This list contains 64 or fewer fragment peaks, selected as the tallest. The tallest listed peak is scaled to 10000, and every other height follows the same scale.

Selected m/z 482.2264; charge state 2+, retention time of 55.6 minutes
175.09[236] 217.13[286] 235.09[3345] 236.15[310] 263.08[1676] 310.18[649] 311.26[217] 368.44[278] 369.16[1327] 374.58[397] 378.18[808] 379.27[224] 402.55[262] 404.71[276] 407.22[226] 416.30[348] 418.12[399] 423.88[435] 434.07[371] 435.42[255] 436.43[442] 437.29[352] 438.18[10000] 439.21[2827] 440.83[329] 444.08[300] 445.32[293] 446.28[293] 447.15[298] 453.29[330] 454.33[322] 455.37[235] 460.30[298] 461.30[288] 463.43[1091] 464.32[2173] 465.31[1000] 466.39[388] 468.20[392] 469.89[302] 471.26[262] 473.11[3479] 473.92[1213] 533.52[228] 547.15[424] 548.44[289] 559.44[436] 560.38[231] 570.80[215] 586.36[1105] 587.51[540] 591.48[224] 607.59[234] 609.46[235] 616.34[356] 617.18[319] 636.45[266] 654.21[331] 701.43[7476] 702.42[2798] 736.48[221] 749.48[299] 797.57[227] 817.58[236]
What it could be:
1. DFDLYYK (prob. 95%)
Modifications: none
Formula: C47H62N8O14
Calculated monoisotopic mass: 962.4385 Da
Share of listed intensity explained: 34%
Backbone bonds with an ion: 3 of 6
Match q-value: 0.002
Measured neutral mass: 962.438 Da
Peaks accounted for: 235.09 = a2, 263.08 = b2, 310.18 = y2, 378.18 = b3, 379.27 = b3 13C, 586.36 = y4, 587.51 = y4 13C, 654.21 = b5, 701.43 = y5, 702.42 = y5 13C

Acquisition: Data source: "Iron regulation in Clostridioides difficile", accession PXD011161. The sample was sourced from Clostridioides difficile 050-P50-2011. The sample: material: cells (cytoplasmic proteome); genotype: wild type; treatment: high iron; dose: 15 µM iron; time: exponential growth phase; medium: Clostridium difficile minimal medium (CDMM). The peptides come from proteins digested with trypsin. Acquisition: CID on LTQ Orbitrap Elite. Fragment m/z values are accurate only to about 0.5.